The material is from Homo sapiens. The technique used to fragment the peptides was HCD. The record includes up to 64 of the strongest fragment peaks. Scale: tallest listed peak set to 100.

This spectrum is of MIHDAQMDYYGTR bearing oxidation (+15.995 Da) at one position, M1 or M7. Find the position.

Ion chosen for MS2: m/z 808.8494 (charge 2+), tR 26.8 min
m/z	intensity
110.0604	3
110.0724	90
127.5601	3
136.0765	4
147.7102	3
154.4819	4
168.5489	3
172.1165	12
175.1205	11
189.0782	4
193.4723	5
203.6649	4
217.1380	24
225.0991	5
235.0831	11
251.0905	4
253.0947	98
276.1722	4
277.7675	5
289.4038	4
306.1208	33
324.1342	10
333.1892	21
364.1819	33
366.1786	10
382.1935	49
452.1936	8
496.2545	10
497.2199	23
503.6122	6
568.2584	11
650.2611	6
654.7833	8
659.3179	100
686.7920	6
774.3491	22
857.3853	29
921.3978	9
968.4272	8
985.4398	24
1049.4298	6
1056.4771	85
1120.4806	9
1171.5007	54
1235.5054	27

Result: site M7, MIHDAQM[Oxidation]DYYGTR. On the basis of b3 at 382.1935, b4 at 497.2199 and y10 at 1235.5054, the site that fits is M7, not M1.

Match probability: 0.99
Assignments: 175.1205 = y1 | 276.1722 = y2 | 333.1892 = y3 | 496.2545 = y4 | 659.3179 = y5 | 774.3491 = y6 | 1049.4298 = y8 | 1120.4806 = y9 | 1235.5054 = y10 | 686.7920 = y11++ | 382.1935 = b3 | 497.2199 = b4 | 568.2584 = b5 | 857.3853 = y7-CH4SO | 452.1936 = y7-H2O++ | 985.4398 = y8-CH4SO | 1056.4771 = y9-CH4SO | 654.7833 = y11-CH4SO++ | 364.1819 = b3-H2O | 217.1380 = a2 | 225.0991 = internal HD-CO | 253.0947 = internal HD | 324.1342 = internal HDA | 366.1786 = internal IHD | 110.0724 = imm H | 136.0765 = imm Y